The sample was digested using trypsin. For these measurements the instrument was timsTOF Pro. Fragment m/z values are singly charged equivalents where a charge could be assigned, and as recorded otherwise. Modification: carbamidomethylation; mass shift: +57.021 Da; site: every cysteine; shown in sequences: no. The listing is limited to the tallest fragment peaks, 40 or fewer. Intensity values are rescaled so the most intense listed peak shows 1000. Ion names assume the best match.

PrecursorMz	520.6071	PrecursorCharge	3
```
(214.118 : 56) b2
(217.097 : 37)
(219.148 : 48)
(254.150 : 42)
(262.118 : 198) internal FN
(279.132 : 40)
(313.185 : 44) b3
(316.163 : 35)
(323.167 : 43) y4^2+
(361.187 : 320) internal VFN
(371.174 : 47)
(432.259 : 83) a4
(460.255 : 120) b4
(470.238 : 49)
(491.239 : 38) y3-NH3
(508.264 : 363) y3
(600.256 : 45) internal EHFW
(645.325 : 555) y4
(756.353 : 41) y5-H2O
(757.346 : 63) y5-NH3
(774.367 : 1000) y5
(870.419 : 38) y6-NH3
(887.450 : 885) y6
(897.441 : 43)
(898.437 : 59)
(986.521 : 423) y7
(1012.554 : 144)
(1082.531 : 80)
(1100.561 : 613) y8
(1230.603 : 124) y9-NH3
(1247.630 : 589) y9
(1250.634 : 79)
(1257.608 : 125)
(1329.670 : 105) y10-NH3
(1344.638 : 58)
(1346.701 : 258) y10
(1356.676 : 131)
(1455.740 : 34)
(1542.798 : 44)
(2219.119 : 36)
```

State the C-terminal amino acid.
R = arginine.

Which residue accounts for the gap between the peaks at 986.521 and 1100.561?
The match is asparagine (N): gap 114.040, residue mass 114.043.

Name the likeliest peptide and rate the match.
NVVFNVIEHFWR
Reliability: very high

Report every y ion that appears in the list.
y3, y4, y5, y6, y7, y8, y9 and y10.